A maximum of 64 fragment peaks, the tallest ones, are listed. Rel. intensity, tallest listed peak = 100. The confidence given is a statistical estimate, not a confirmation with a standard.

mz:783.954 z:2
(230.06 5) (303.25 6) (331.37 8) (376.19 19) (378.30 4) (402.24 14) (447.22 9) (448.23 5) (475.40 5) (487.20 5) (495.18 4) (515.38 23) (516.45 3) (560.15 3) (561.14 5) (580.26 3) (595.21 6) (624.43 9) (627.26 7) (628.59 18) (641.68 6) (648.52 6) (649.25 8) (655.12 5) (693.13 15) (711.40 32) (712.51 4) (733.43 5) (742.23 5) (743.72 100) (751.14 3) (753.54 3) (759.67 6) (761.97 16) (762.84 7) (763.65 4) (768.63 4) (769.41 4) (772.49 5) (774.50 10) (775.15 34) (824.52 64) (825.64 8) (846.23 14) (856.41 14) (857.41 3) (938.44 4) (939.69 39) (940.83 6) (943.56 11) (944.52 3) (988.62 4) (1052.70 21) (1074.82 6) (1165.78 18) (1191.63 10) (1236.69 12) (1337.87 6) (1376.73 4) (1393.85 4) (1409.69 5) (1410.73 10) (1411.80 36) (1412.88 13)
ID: [+229.1629]-TALLDISC[+45.9877]VK[+229.1629]
Probability correct: 0.99
Share of listed intensity explained: 64%
Bonds covered: 9 of 9
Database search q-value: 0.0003
Neutral mass: 1565.893 Da
Stretches of unproven order: none
Fragment matches: 743.72 [b_5], 824.52 [y_5], 939.69 [y_6], 775.15 [p-H2O^2+], 711.40 [y_4], 515.38 [b_3], 1052.70 [y_7], 376.19 [y_1], 1165.78 [y_8], 628.59 [b_4], 856.41 [b_6], 402.24 [b_2], 1236.69 [y_9], 943.56 [b_7], 1191.63 [b_9], 624.43 [y_3], 331.37 [b_1], 825.64 [y_5 M+1], 940.83 [y_6 M+1], 303.25 [a_1], 475.40 [y_2], 712.51 [y_4 M+1], 857.41 [b_6 M+1], 516.45 [b_3 M+1], 944.52 [b_7 M+1]

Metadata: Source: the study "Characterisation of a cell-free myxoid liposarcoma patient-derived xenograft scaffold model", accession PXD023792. Source species: Homo sapiens. Experimental condition: material: decellularised tumour scaffold; clinical group: myxoid liposarcoma. Digestion was done with trypsin. Mass spectrometer: Orbitrap Fusion. Fragmentation method: CID. Fragment tolerance: 0.5 m/z.